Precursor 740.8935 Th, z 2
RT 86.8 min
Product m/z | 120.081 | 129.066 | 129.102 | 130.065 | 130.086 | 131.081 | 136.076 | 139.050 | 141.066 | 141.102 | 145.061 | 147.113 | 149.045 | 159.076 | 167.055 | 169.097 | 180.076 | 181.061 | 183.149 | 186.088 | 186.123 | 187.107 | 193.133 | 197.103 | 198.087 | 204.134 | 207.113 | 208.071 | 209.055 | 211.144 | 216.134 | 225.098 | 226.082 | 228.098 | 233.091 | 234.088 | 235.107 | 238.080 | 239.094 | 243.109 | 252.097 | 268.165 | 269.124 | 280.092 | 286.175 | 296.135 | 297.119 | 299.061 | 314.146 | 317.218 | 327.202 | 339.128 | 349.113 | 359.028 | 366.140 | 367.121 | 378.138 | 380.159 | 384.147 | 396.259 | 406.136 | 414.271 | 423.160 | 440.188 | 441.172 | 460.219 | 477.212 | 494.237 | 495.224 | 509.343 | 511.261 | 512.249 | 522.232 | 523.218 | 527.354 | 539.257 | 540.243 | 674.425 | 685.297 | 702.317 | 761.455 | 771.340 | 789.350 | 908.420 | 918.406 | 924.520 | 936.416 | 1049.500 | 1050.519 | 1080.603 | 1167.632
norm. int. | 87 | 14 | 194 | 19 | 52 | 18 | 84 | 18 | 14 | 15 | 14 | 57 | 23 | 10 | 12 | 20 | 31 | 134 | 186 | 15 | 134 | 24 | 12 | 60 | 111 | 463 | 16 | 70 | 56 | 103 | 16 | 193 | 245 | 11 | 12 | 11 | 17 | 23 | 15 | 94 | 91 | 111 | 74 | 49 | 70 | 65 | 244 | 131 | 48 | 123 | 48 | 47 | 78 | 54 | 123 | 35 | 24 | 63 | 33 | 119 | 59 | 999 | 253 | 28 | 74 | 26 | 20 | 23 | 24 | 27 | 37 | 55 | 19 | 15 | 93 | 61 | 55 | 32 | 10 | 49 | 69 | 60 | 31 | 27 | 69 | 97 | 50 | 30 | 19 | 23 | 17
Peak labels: y1 +K = 147.113, y2 +G = 204.134, y3 +L = 317.218, y4 +P = 414.271, y5 +L = 527.354, y6 +F = 674.425, y7 +S = 761.455, y8 +Y = 924.520, y10 +GV = 1080.603, y11 +S = 1167.632, b2 +QN = 243.109, b3 +A = 314.146, y1-H2O = 129.102, y1-NH3 = 130.086, y2-H2O = 186.123, y2-NH3 = 187.107, y4-H2O = 396.259, b2-H2O = 225.098, b2-NH3 = 226.082, b3-H2O = 296.135, b3-NH3 = 297.119, b4-NH3 = 384.147, b5-H2O = 440.188, b5-NH3 = 441.172, b6-H2O = 539.257, b6-NH3 = 540.243, b7-H2O = 702.317, b8-H2O = 789.350, b9-H2O = 936.416, b10-H2O = 1049.500, internal-AS-CO = 131.081, internal-AS-H2O = 141.066, internal-SG = 145.061, internal-AS = 159.076, internal-LP-CO = 183.149, internal-NA = 186.088, internal-SF-CO = 207.113, internal-LP = 211.144, internal-SF = 235.107, internal-PLG = 268.165, imm. F = 120.081, imm. Y = 136.076
Ranked matches:
1) QNASGVYSFLPLGK, 0.99
Modifications: none
Chemical formula: C68H105N17O20
Precursor mass error: +0.2 ppm
Cleavages seen: 11 of 13
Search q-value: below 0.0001
Protein: Proline--tRNA ligase (proS, A0A0B6ACI4)
Taxon: Priestia megaterium

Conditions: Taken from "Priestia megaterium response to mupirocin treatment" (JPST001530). Organism: Priestia megaterium NBRC 15308 = ATCC 14581. Recorded for this sample: strain: NBRC 15308 (ATCC 14581). Proteins were digested with trypsin. Acquisition was done on Q Exactive.